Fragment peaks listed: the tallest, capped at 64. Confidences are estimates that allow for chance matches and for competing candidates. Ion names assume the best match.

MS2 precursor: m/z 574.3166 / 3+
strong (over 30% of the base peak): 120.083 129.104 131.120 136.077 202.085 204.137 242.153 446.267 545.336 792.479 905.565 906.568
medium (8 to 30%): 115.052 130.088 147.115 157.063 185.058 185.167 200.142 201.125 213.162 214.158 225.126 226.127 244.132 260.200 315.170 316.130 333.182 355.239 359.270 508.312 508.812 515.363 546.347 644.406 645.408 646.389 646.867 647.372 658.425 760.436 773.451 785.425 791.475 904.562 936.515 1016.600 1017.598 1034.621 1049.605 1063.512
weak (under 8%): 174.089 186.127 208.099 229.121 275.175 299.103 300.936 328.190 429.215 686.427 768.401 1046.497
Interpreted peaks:
mz,ion
147.115,y1 +K
204.137,y2 +G
333.182,y3 +E
446.267,y4 +L
545.336,y5 +V
658.425,y6 +I
773.451,y7 +D
936.515,y8 +Y
1049.605,y9 +L
646.867,y11^2 +DK
760.436,y13^2 +NI
202.085,b2 +SN
316.130,b3 +N
429.215,b4 +I
785.425,b7 +DKL
1063.512,b9 +YD
129.104,y1-H2O
130.088,y1-NH3
186.127,y2-H2O
315.170,y3-H2O
185.058,b2-NH3
299.103,b3-NH3
768.401,b7-NH3
1046.497,b9-NH3
174.089,a2
328.190,int DIV
136.077,Imm-Y
647.372,y11^2 M+1
Best match: SNNIDKLYDIVLEGK
Match probability: 99%
Other possibilities: nothing close
Calculated mass: 1719.9043 Da
Precursor error: +13.7 ppm
Measured neutral mass: 1719.928 Da

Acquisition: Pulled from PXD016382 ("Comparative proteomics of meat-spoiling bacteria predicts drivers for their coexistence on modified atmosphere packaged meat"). The sample: material: bacterial cells; medium: meat simulation medium; time: exponential growth phase. Digestion of the proteins employed trypsin. Acquisition: HCD on Q Exactive HF-X.